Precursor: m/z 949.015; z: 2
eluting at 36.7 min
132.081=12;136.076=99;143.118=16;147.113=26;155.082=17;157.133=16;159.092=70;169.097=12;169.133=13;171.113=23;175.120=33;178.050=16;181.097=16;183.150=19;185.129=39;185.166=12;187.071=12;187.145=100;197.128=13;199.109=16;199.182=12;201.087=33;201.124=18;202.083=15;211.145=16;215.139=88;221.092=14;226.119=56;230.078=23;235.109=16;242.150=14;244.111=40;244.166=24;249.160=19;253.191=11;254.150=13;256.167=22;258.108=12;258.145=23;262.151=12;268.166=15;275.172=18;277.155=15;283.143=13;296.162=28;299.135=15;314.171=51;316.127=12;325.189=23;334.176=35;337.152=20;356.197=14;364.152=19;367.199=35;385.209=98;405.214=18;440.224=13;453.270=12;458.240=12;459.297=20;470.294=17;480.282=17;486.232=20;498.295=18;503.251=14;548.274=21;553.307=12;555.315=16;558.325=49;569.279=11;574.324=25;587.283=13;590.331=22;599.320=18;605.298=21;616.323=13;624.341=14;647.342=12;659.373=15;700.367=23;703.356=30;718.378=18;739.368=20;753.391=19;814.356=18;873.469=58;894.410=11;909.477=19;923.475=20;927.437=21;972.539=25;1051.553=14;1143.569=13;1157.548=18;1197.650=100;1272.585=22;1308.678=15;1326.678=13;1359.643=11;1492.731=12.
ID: TLLGWEPQVGLEDALQK, probability 0.90
Modifications: none
Intensity explained: 29%
Protein match: UDP-glucuronate decarboxylase (Uxs, A0A0K2GFL2)
Residues: 308-324
Protein's organism: Nitrospira moscoviensis
Observed mass: 1896.015 Da
Stretches of unproven order: T1-L2, L3-E6, P7-Q8, G10-L11, A14-L15
Annotated peaks:
y1	147.113
y2	275.172
y4	459.297
y5	574.324
y6	703.356
y8	873.469
y9	972.539
y11	1197.650
b2	215.139
b6	700.367
y2-NH3	258.145
y12-H2O	1308.678
b2-H2O	197.128
b14-NH3	1492.731
a2	187.145
PQV internal	325.189
LGWE internal	486.232
immonium W	159.092
Looks chimeric with: GHGLGNDYIVMDPTELSFQLTPSNIK/3 at m/z 949.48, with y5 558.325, y6 659.373, b9 927.437, b11 1157.548

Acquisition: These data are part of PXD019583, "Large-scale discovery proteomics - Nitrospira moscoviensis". Sample: Nitrospira moscoviensis. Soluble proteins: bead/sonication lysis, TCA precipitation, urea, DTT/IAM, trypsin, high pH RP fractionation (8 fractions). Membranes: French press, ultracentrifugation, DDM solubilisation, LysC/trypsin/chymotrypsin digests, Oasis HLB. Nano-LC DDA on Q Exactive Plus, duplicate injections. Sample conditions: strain: M-1; genome: NZ_CP011801.1; material: cells; medium: NOB mineral salts medium with nitrite; setting: membrane bioreactor, steady state; extract: membrane protein fraction (DDM solubilised). Digestion: trypsin.